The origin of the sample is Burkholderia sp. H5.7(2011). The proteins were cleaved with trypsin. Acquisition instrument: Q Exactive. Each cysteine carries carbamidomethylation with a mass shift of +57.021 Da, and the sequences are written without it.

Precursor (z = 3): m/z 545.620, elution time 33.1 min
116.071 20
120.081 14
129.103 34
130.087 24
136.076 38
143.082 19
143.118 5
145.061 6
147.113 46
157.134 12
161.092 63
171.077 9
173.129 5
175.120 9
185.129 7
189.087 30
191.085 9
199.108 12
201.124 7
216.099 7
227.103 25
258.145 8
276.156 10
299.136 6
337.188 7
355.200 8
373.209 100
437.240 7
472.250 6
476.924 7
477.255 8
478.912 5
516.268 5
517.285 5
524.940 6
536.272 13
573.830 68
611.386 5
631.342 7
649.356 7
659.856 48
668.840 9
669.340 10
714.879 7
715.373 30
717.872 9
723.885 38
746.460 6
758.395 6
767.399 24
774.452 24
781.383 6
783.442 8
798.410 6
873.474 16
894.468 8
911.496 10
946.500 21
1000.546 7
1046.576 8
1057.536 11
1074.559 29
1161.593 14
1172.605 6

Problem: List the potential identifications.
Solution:
* TSQGDIRVELYPEK (high)

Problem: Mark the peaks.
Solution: 147.113 is y1; 276.156 is y2; 373.209 is y3; 536.272 is y4; 649.356 is y5; 517.285 is y8²⁺; 573.830 is y9²⁺; 631.342 is y10²⁺; 659.856 is y11²⁺; 723.885 is y12²⁺; 767.399 is y13²⁺; 189.087 is b2; 129.103 is y1-H2O; 130.087 is y1-NH3; 258.145 is y2-H2O; 355.200 is y3-H2O; 714.879 is y12-H2O²⁺; 715.373 is y12-NH3²⁺; 758.395 is y13-H2O²⁺; 171.077 is b2-H2O; 299.136 is b3-H2O; 161.092 is a2; 199.108 is int(PE-CO); 216.099 is int(SQ); 227.103 is int(PE); 136.076 is imm. Y